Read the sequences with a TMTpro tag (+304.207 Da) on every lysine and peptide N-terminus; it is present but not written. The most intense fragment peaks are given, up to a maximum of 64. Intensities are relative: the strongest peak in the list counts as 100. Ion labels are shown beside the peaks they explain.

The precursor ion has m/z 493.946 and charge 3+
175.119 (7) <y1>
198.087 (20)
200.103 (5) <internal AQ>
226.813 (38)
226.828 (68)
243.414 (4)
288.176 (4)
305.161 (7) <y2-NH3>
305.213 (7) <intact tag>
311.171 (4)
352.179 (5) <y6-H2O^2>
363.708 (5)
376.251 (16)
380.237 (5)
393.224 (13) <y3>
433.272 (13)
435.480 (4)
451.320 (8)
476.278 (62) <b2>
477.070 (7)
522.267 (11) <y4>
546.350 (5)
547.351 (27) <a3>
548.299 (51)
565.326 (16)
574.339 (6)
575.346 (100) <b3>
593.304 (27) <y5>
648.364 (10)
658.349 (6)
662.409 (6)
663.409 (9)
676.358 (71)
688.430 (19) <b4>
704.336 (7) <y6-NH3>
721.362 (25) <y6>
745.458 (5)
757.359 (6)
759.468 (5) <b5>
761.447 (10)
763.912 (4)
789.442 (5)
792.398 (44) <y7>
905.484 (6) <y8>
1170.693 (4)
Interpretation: GNVLAQAEAFR
Confidence in the match: 0.99
Modified residues: only the fixed ones; Chemical formula: C59[13C]7H107N17[15N]2O19; Calculated mass: 1478.8166 Da; Cleavages seen: 8 of 10; Residues whose order the peaks leave open: G1-N2, A9-F10

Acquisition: Enzyme: trypsin. Acquisition was done on Orbitrap Fusion Lumos.